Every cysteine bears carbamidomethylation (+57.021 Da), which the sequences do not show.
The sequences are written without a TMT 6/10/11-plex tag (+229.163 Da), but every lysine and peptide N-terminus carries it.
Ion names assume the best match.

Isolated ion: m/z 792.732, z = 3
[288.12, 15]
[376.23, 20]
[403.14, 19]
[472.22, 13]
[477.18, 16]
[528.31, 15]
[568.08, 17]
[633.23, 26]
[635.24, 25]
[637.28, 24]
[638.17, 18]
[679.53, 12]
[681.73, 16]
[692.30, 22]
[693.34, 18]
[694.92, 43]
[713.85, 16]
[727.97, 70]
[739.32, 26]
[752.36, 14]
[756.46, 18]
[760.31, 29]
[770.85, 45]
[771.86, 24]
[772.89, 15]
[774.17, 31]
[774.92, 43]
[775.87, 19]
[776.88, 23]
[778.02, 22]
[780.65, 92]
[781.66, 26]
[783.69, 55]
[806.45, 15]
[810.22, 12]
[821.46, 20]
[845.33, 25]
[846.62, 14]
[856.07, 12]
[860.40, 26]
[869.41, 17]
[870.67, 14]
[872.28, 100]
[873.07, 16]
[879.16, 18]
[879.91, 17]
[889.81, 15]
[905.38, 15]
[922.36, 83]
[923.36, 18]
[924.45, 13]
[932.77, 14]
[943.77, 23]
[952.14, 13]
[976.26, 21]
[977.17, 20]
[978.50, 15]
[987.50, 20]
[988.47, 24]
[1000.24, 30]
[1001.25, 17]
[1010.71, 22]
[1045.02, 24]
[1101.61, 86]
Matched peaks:
m/z 872.28: b13++
m/z 1101.61: y9 or b17++
m/z 922.36: b6
m/z 727.97: y12++
m/z 694.92: b10++
m/z 860.40: y7
m/z 633.23: y5
m/z 637.28: b3
m/z 1045.02: b16++
m/z 988.47: y8
m/z 987.50: b15++
m/z 403.14: y3
m/z 923.36: b6 isotope
m/z 288.12: y2
m/z 870.67: y15++
m/z 679.53: y11++
Best match: M(ox)EMPSTPQQLQNLTEDIR (confidence 60%); else MEM(ox)PSTPQQLQNLTEDIR (confidence 40%)
The site of the modification is ambiguous.
Source protein: Laminin subunit beta-1 (LAMB1, P07942)
Taxon: Homo sapiens
Neutral mass: 2375.174 Da

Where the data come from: The sample under study is from Homo sapiens. Peptides were generated by digestion with trypsin. Instrument used: Orbitrap Fusion. Fragmentation used: CID. Low-resolution MS/MS; allow 0.5 m/z on fragment masses.